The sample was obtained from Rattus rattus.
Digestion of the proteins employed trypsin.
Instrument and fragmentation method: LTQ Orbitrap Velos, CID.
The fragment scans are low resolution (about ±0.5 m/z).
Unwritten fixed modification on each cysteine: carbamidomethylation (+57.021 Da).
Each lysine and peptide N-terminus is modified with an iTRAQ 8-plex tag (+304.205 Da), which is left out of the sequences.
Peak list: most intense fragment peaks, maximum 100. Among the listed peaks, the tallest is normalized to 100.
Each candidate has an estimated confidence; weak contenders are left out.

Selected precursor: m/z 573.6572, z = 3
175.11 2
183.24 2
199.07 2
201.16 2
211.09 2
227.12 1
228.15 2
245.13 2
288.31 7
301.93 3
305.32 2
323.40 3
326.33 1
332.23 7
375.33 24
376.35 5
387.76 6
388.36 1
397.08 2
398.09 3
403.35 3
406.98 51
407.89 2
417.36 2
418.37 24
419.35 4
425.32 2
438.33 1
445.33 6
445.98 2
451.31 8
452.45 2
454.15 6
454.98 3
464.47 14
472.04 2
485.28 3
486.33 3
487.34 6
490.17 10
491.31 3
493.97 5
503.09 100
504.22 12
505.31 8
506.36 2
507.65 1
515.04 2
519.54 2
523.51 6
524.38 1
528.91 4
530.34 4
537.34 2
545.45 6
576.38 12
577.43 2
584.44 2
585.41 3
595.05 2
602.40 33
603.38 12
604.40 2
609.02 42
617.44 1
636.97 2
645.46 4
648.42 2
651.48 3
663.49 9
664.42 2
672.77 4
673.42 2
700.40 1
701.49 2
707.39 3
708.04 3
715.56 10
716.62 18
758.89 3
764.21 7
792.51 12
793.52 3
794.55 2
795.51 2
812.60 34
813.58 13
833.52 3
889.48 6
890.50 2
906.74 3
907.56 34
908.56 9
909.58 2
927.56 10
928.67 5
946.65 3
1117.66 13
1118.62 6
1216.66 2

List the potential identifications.
#1 LSASEDPLVQSLR [almost certain, 99%]

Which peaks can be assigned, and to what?
175.11 [y1] | 288.31 [y2] | 375.33 [y3] | 376.35 [y3 13C] | 406.98 [y7++] | 418.37 [b1] | 419.35 [b1 13C] | 445.33 [b6-H2O++] | 464.47 [y8++] | 487.34 [b2-H2O] | 503.09 [b7++] | 528.91 [y9++] | 576.38 [b3] | 577.43 [b3 13C] | 585.41 [y5-NH3] | 602.40 [y5] | 603.38 [y5 13C] | 609.02 [b9++] | 645.46 [b4-H2O] | 651.48 [y12++] | 663.49 [b4] | 664.42 [b4 13C] | 715.56 [y6] | 716.62 [b11++] | 792.51 [b5] | 793.52 [b5 13C] | 812.60 [y7] | 813.58 [y7 13C] | 889.48 [b6-H2O] | 890.50 [b6-H2O 13C] | 907.56 [b6] | 908.56 [b6 13C] | 927.56 [y8] | 928.67 [y8 13C] | 1117.66 [b8] | 1118.62 [b8 13C]

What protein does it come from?
Lanosterol synthase (Lss, P48450, Rattus norvegicus), residues 249 to 261.

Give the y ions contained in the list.
y1, y2, y3, y5, y6, y7, y8, y9 and y12.

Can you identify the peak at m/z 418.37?
The signal at m/z 418.37 corresponds to b1, namely the first residue (L), charge 1+.